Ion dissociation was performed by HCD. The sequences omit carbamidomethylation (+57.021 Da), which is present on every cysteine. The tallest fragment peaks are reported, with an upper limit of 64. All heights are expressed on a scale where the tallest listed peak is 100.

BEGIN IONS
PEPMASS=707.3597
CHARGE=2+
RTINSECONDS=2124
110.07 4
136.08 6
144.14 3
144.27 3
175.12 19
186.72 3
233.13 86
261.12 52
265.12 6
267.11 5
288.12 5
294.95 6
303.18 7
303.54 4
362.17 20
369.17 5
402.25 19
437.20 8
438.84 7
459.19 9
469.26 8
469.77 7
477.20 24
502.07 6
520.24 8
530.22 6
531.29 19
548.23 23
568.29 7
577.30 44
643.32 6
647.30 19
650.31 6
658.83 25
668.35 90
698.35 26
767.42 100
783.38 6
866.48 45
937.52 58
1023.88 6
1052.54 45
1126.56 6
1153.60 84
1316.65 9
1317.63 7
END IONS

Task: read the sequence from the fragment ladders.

Precursor (2+) at m/z 707.3597: neutral mass 1412.705 Da.

y series (read from the C-terminus; start 19.018, water plus a proton):
y1 175.12: +156.10 = R
y2 303.18: +128.06 = Q
y3 402.25: +99.07 = V
y4 531.29: +129.04 = E
y5 668.35: +137.06 = H
y6 767.42: +99.07 = V
y7 866.48: +99.06 = V
y8 937.52: +71.04 = A
y9 1052.54: +115.02 = D
y10 1153.60: +101.06 = T
y11 1316.65: +163.05 = Y
Gap between the last y ion and the whole peptide (MH+): 97.06 = P

The b-ion series, read from the N-terminus, with a start of 1.007 (one proton):
b2 261.12: +260.11 = a gap consistent with L/I + M(+15.99), or P + Y
b3 362.17: +101.05 = T
b4 477.20: +115.03 = D
b5 548.23: +71.03 = A
b6 647.30: +99.07 = V

Match = PYTDAVVHEVQR, mass (calc.) = 1412.705 Da.

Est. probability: 0.99
Interpreted peaks: 767.42: y6, 668.35: y5, 233.13: a2, 1153.60: y10, 937.52: y8, 261.12: b2, 866.48: y7, 1052.54: y9, 577.30: y10^2, 698.35: precursor-18^2, 658.83: y11^2, 477.20: b4, 548.23: b5, 362.17: b3, 531.29: y4, 402.25: y3, 647.30: b6, 175.12: y1, 459.19: b4-18, 1316.65: y11, 520.24: a5, 469.26: y8^2, 303.18: y2, 136.08: imm(Y), 265.12: internal-YT, 530.22: b5-18, 288.12: internal-TDA, 267.11: internal-HE, 110.07: imm(H)